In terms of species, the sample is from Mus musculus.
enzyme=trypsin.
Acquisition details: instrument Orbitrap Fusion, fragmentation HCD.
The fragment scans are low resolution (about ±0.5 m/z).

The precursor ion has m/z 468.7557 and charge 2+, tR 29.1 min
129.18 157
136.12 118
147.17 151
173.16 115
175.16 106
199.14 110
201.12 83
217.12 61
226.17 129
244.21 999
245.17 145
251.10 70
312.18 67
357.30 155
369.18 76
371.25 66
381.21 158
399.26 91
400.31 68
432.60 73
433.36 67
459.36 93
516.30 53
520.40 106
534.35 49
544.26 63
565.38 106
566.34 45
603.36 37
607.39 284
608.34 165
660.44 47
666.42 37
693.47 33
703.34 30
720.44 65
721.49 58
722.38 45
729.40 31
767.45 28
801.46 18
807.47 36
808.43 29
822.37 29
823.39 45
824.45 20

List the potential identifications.
ESLSYIPK (confident)

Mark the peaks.
129.18 = y1-18, 136.12 = imm Y, 147.17 = y1, 199.14 = b2-18, 217.12 = b2, 226.17 = y2-18, 244.21 = y2, 312.18 = b3-18, 357.30 = y3, 399.26 = b4-18, 520.40 = y4, 607.39 = y5, 693.47 = b6, 720.44 = y6, 807.47 = y7